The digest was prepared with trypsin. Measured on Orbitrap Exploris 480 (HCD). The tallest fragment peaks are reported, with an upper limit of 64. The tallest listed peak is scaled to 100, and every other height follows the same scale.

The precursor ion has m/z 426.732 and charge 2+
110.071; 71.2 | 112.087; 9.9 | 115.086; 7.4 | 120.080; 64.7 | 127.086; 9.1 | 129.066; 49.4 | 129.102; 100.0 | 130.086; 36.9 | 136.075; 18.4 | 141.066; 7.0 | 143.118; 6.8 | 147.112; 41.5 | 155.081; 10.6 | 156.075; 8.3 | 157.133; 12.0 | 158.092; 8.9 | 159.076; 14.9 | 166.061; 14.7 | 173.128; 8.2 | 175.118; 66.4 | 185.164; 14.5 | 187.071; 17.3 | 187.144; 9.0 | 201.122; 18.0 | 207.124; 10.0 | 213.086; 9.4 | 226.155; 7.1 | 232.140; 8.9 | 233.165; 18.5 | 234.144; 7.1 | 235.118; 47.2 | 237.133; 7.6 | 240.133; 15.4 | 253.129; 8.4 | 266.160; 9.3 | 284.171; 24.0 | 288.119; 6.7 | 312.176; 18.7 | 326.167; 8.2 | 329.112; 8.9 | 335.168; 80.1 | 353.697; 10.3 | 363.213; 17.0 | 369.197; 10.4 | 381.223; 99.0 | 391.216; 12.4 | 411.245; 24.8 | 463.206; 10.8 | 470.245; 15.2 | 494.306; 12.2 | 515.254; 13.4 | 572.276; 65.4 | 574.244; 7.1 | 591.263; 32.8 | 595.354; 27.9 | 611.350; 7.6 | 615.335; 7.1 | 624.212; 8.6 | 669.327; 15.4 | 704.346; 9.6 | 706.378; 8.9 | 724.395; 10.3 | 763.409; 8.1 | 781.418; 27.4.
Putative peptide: AGETLPHK, 99%
Calculated monoisotopic mass: 851.4501 Da; Order not fixed by the main ion series: none
Peak identities: 129.102 (y1-18), 381.223 (y3), 110.071 (imm(H)), 129.066 (b2), 147.112 (y1), 130.086 (y1-17), 595.354 (y5), 781.418 (y7), 284.171 (y2), 363.213 (y3-18), 391.216 (y7^2+), 494.306 (y4), 353.697 (y6-18^2+), 724.395 (y6), 266.160 (y2-18), 763.409 (y7-18), 288.119 (int. GET)